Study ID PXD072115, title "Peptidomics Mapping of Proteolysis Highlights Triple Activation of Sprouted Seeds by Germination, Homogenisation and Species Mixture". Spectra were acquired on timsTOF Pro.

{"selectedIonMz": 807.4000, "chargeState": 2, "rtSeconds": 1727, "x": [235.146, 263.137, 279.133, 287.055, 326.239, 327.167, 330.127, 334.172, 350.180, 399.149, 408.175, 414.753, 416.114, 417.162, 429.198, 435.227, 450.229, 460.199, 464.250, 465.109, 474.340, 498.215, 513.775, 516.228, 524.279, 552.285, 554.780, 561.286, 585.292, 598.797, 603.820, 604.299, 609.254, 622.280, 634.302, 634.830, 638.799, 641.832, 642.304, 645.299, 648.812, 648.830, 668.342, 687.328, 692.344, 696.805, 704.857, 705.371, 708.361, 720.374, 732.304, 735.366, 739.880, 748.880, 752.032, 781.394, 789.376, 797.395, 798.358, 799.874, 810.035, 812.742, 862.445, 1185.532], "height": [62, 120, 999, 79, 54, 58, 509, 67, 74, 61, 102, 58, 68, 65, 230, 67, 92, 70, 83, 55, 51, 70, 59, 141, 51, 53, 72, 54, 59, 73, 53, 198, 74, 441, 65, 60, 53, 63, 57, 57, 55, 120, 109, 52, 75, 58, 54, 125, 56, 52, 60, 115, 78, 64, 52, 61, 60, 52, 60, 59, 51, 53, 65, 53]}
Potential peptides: no reliable match